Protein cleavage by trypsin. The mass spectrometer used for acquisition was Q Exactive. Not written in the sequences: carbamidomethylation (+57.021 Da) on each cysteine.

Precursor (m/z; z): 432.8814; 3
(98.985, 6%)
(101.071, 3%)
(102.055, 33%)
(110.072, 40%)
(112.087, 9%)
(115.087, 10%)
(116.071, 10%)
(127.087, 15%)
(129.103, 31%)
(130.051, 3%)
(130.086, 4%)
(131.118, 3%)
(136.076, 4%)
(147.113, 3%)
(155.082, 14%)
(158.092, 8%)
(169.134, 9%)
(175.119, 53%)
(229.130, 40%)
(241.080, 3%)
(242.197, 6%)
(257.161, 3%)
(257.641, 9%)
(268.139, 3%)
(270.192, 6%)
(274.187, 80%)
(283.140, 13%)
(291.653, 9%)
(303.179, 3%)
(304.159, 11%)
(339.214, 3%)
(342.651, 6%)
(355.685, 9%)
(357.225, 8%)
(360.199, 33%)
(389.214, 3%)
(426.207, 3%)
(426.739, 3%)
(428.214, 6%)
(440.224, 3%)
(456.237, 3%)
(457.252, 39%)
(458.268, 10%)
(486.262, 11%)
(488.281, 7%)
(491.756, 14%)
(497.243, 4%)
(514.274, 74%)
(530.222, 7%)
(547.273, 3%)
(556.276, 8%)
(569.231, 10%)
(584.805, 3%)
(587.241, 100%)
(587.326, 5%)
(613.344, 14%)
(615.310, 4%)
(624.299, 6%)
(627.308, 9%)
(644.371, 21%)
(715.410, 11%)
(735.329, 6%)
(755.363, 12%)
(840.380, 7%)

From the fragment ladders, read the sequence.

With m/z 432.8814 and charge 3+, the precursor has a neutral mass of 1295.622 Da.

The y-ion series, read from the C-terminus, with a start of 19.018 (water plus a proton):
y1 175.119: +156.101 = R
y2 303.179: +128.060 = Q
y3 360.199: +57.020 = G
y4 457.252: +97.053 = P
y5 514.274: +57.022 = G
y6 613.344: +99.070 = V
Difference between MH+ and the last y ion: 683.29 = a gap of unknown composition

b-ion ladder, read starting at the N-terminus, from a single proton (1.007):
b ion 530.222: +529.215 = a gap of unknown composition
b ion 587.241: +57.019 = G
b ion 840.380: +253.139 = perhaps P + R (order unknown)

Across the two ladders, b 587.241 to the complement of y 613.344: 97.05 = P

Result: {529.215}GPVGPGQR, incomplete where a mass is shown.

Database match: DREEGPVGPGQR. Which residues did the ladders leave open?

529.215: DREE, 529.213 by calculation
Total: 1295.622 Da calculated, 1295.622 Da from the precursor.

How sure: secure, 99%
Fragment ions: 175.119 -> y1 | 303.179 -> y2 | 360.199 -> y3 | 457.252 -> y4 | 229.130 -> y4++ | 514.274 -> y5 | 257.641 -> y5++ | 613.344 -> y6 | 530.222 -> b4 | 587.241 -> b5 | 342.651 -> b6++ | 840.380 -> b8 | 158.092 -> y1-NH3 | 440.224 -> y4-NH3 | 497.243 -> y5-NH3 | 569.231 -> b5-H2O | 127.087 -> internal-GP-CO | 155.082 -> internal-GP | 283.140 -> internal-PGQ | 101.071 -> immonium Q | 102.055 -> immonium E | 112.087 -> immonium R-NH3
Another precursor seems to contribute: KTTNHAGVVDVR, charge 3, m/z 432.91; its peaks: 274.187 -> y2 | 389.214 -> y3 | 488.281 -> y4 | 644.371 -> y6 | 715.410 -> y7